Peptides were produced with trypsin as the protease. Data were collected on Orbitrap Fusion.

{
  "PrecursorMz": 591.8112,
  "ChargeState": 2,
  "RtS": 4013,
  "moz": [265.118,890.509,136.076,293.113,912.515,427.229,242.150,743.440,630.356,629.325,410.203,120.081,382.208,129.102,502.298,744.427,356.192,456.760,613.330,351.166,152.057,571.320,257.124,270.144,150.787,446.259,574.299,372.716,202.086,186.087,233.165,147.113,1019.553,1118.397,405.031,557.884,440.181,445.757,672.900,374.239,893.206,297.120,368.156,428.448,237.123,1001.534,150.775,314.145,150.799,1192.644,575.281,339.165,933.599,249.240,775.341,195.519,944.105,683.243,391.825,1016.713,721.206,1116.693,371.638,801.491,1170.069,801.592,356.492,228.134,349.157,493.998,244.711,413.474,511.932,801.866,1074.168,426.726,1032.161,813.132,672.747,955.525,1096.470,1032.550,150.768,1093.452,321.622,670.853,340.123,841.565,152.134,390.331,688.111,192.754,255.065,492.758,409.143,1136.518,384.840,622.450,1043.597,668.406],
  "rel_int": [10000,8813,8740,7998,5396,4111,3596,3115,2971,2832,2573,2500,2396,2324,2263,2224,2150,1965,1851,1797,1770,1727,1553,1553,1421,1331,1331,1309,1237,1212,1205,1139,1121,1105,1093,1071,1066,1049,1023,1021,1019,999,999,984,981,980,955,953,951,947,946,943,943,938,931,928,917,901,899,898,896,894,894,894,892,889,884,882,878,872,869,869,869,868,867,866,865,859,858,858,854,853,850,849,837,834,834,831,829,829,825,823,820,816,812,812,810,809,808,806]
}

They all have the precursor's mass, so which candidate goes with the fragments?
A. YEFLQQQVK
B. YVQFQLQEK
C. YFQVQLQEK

Option A, YEFLQQQVK. Matched b and y ions by option: 10 for A, 2 for B and 4 for C.

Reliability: 99%
Peaks accounted for: immonium F (120.081), y1-H2O (129.102), immonium Y (136.076), y1 (147.113), a2 (265.118), b2 (293.113), int(QQV) (356.192), y3 (374.239), b3 (440.181), y7++ (445.757), y4 (502.298), y5-NH3 (613.330), y5 (630.356), y6 (743.440), y7 (890.509), y8-H2O (1001.534), y8 (1019.553)